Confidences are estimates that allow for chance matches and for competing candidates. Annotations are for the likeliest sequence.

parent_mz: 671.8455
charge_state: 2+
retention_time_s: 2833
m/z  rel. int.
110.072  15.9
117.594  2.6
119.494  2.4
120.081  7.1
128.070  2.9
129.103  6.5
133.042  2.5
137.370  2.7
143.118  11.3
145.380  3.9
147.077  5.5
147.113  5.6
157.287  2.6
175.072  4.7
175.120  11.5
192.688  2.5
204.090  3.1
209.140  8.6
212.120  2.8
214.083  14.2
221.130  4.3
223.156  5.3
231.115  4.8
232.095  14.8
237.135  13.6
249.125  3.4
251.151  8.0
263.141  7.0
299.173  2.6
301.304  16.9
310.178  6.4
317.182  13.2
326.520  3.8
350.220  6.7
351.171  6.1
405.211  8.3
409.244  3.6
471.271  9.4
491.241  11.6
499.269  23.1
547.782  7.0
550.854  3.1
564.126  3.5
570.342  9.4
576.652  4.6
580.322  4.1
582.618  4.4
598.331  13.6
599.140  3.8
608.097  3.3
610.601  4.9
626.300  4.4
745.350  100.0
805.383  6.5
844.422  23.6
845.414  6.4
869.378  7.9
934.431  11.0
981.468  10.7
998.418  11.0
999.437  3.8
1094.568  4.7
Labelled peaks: 110.072 is immonium H; 120.081 is immonium F; 175.120 is y1; 209.140 is int HV-CO; 221.130 is a2; 223.156 is int LH-CO; 231.115 is b2-H2O; 237.135 is int HV; 249.125 is b2; 251.151 is int LH; 350.220 is int LHV; 405.211 is y3; 471.271 is a4; 491.241 is y8++; 499.269 is b4; 547.782 is y9++; 570.342 is a5; 580.322 is b5-H2O; 598.331 is b5; 745.350 is y6; 844.422 is y7; 981.468 is y8; 1094.568 is y9
Ranking:
  FTLHVPQDTER | firm
PTMs: none; Formula: C59H91N17O19; Error: +6.5 ppm; Share of listed intensity explained: 58%; Backbone bonds with an ion: 6 of 10; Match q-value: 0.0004; Protein match: Cartilage intermediate layer protein 1 (CILP, O75339); Residues: 526-536; Organism: Homo sapiens; Observed mass: 1341.676 Da; Termini: one end was not made by the enzyme; Order taken from the database: F1-T2, P6-D8, T9-E10

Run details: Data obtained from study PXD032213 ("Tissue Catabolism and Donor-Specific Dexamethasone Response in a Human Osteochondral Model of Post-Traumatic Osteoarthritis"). Taxonomy: Homo sapiens. Recorded for this sample: material: articular cartilage; clinical group: normal (Collins grade 0-1); treatment: no treatment; time: 21 days culture; medium: low-glucose phenol red-free DMEM. Enzyme used for proteolysis: trypsin. The fragmentation method was HCD, and the measurements were made on Q Exactive HF-X.